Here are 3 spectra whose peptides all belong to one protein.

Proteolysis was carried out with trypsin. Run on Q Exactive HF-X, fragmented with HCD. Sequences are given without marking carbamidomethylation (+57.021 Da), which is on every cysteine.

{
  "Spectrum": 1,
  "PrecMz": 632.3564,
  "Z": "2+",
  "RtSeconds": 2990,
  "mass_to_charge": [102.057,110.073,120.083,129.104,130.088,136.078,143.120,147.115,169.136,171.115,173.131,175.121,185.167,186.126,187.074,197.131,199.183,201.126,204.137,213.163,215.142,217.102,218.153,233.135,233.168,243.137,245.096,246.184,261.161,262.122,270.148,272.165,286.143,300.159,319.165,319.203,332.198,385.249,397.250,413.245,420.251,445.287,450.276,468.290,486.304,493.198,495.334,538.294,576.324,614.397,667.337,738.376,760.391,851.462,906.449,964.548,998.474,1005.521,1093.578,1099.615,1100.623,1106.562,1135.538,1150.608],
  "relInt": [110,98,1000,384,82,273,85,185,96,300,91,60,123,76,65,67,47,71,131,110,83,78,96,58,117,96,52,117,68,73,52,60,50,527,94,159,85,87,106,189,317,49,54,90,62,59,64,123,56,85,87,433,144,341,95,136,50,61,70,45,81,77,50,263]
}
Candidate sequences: {"IGELIAEYEVK": "99%"}
Fragment annotation:
102.057 imm E
129.104 y1-18
130.088 y1-17
136.078 imm Y
143.120 a2
147.115 y1
171.115 b2
246.184 y2
272.165 a3
300.159 b3
385.249 a4
413.245 b4
493.198 int AEYE
538.294 y4
667.337 y5
738.376 y6
851.462 y7
964.548 y8
1150.608 y10

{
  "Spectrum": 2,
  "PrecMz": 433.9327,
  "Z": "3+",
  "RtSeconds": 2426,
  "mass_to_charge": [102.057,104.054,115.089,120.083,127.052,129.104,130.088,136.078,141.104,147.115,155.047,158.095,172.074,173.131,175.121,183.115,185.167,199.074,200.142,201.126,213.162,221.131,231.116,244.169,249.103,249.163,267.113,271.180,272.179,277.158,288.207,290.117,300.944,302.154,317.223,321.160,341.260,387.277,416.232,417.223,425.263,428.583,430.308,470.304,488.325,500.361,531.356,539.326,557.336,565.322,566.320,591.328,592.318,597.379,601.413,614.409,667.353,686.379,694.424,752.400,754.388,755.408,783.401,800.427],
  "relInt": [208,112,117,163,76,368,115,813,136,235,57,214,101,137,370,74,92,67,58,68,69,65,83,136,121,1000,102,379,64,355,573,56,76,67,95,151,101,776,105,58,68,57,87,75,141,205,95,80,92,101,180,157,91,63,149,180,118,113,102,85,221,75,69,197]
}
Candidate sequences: {"KLVESENIVLR": "99%"}
Fragment annotation:
102.057 imm E
158.095 y1-17
175.121 y1
271.180 y2-17
288.207 y2
341.260 b3
387.277 y3
470.304 b4
500.361 y4
539.326 b5-18
557.336 b5
597.379 y5-17
614.409 y5
686.379 b6
783.401 b7-17
800.427 b7

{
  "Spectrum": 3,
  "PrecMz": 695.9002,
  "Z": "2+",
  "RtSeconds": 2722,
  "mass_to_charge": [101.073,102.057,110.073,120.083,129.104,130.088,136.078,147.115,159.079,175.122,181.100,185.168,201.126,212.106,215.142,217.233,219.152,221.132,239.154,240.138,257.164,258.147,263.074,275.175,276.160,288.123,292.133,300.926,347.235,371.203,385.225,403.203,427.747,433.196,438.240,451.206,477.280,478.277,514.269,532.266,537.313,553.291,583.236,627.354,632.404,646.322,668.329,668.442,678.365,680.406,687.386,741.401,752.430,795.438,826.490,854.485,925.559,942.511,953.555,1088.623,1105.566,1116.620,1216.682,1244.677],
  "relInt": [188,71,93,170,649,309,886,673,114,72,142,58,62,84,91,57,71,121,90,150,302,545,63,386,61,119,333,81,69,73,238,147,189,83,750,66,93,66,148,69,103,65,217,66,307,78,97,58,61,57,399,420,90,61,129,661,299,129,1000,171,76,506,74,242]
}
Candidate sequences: {"RLDELNLVYQK": "99%"}
Fragment annotation:
101.073 imm Q
102.057 imm E
129.104 y1-18
130.088 y1-17
136.078 imm Y
147.115 y1
257.164 y2-18
258.147 y2-17
275.175 y2
292.133 int YQ
371.203 b6^2+
385.225 b3
427.747 b7^2+
438.240 y3
477.280 b8^2+
514.269 b4
537.313 y4
627.354 b5
687.386 prec-17^2+
741.401 b6
826.490 a7
854.485 b7
925.559 a8
953.555 b8
1088.623 a9
1116.620 b9
1216.682 y10-18
1244.677 b10

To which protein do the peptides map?
Uncharacterized protein (RAK27_16430, A0AAW9K386, Carnobacterium maltaromaticum).

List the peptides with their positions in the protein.
IGELIAEYEVK (71-81), RLDELNLVYQK (154-164), KLVESENIVLR (420-430).

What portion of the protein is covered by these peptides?
Residue count: 33 covered of 441 total (7%).